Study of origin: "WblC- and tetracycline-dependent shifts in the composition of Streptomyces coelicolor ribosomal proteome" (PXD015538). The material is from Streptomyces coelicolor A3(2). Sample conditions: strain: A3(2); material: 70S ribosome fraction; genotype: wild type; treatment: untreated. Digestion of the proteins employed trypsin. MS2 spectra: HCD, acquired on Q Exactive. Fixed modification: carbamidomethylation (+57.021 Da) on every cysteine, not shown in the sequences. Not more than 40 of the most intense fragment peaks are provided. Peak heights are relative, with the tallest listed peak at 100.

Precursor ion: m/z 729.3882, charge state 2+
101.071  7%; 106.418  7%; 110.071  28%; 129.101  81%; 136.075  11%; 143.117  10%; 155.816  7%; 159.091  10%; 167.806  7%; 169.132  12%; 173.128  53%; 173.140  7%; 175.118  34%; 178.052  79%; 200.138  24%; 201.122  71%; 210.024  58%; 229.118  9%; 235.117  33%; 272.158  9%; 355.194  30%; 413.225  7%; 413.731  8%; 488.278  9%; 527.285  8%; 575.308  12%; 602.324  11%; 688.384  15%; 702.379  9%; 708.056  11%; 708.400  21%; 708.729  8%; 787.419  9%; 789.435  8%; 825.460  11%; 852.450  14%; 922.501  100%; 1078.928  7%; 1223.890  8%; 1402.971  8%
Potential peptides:
- SLATYPHLSLAER (0.99)
Mods: none; Calculated mass: 1456.7674 Da; Precursor mass error: -3.8 ppm; Backbone bonds with an ion: 8 of 12; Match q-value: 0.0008; From protein: Phytoene dehydrogenase (SCO6762, Q9X7V7); Position in protein: 136-148; Observed mass: 1456.762 Da
Annotation:
| m/z | ion |
|---|---|
| 110.071 | H immonium |
| 136.075 | Y immonium |
| 173.128 | a2 |
| 175.118 | y1 |
| 201.122 | b2 |
| 235.117 | internal PH |
| 272.158 | b3 |
| 355.194 | b4-H2O |
| 413.225 | y7^2 |
| 488.278 | y4 |
| 575.308 | y5 |
| 688.384 | y6 |
| 825.460 | y7 |
| 922.501 | y8 |